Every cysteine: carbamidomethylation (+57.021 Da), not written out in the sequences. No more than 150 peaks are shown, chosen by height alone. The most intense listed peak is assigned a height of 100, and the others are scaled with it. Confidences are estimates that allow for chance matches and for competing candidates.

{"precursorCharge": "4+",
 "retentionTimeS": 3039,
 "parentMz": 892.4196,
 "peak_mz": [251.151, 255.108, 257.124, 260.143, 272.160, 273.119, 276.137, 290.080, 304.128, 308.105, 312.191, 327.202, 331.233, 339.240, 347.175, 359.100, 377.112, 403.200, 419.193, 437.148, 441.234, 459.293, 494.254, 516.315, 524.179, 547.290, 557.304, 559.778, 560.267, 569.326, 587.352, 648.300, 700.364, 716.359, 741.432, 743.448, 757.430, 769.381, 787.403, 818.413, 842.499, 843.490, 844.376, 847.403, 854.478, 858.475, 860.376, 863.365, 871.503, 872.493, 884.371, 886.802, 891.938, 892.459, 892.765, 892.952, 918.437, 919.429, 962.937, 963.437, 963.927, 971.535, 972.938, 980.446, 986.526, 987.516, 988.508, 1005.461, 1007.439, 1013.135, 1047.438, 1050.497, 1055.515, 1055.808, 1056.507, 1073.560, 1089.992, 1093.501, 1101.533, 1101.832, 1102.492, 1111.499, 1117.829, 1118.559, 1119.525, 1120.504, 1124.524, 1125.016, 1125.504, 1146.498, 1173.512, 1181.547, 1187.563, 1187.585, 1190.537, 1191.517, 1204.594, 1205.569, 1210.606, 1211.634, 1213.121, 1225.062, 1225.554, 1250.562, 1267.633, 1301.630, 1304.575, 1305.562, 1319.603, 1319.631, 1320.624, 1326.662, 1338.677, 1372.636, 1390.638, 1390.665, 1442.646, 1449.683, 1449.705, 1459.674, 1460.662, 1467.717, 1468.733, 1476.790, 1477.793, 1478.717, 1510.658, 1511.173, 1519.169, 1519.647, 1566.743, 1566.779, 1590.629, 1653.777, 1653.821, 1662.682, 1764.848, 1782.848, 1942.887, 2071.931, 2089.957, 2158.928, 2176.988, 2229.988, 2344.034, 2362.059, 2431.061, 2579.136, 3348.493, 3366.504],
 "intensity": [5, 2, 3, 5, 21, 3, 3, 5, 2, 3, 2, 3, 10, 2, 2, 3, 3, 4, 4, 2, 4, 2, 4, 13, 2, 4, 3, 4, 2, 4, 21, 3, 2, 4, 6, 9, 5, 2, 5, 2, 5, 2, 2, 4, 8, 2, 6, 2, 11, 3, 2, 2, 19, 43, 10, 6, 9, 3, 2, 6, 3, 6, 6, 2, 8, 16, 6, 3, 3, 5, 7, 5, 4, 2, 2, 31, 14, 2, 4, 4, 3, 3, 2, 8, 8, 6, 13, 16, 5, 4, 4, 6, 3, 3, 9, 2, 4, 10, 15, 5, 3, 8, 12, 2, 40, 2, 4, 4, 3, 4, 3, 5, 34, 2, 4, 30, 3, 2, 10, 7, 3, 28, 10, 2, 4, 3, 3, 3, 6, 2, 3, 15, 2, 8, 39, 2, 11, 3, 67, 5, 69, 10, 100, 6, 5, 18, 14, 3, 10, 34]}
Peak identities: y3 = 331.23, y4 = 459.29, y5 = 516.32, y6 = 587.35, y8 = 743.45, y9 = 871.50, y10 = 986.53, y11 = 1073.56, y12 = 1210.61, y13 = 1267.63, y14 = 1338.68, y15 = 1467.72, y16 = 1566.78, y17 = 1653.82, y18 = 1782.85, y19 = 1942.89, y19+++ = 648.30, y20 = 2089.96, y21 = 2176.99, y22++ = 1124.52, y23 = 2362.06, y23++ = 1181.55, y24++ = 1225.06, y29++ = 1510.66, y32 = 3366.50, b3 = 272.16, b4 = 419.19, b5 = 547.29, b7 = 757.43, b8 = 858.48, b9 = 987.52, b9++ = 494.25, b10 = 1118.56, b10++ = 559.78, b11 = 1205.57, b12 = 1319.63, b13 = 1390.67, b19++ = 1050.50, y9-NH3 = 854.48, y15-H2O = 1449.71, y17-H2O++ = 818.41, y18-H2O = 1764.85, y19-H2O++ = 962.94, y19-NH3++ = 963.44, y20-H2O = 2071.93, y22-H2O = 2229.99, y23-H2O = 2344.03, y24-H2O = 2431.06, y32-H2O = 3348.49, b10-NH3 = 1101.53, b11-H2O = 1187.56, b12-H2O = 1301.63, b13-CH4SO = 1326.66, b13-H2O = 1372.64, b14-H2O = 1459.67, int SNA-H2O = 255.11, int AGQ = 257.12, int SNA = 273.12, int M(+15.99)K = 276.14, int CE = 290.08, int FC = 308.11, int PIT = 312.19, int KPI = 339.24, int AM(+15.99)K = 347.18, int CES-H2O = 359.10, int CES = 377.11, int FCE = 437.15, int PITE = 441.23, int SFCE = 524.18, y24++ M+1 = 1225.55, b12 M+1 = 1320.62, y15 M+1 = 1468.73
Call: SIAM(+15.99)KPITEMSNASFCESVEAGHSDQGVAGQIAK (prob. 98%)
PTMs: oxidation on M4; Molecular formula: C148H240N42O54S3; Intensity explained: 70%; Bond coverage: 28 of 33; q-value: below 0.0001; From protein: 3'(2'),5'-bisphosphate nucleotidase (SMACR_00652, A0A8S8ZY43); Species: Sordaria macrospora; Observed mass: 3565.649 Da; Stretches of unproven order: S1-I2, P6-I7, G27-V28, I32-K34

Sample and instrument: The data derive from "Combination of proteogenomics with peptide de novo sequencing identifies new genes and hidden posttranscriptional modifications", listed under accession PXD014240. Sample species: Sordaria macrospora. Sample details: strain: R19027 (wild type); genotype: wild type; genome: PRJNA391581; material: mycelium; time: 7 days; medium: BMM liquid medium; method: trypsin digestion, pH 8. The enzyme used for digestion was trypsin.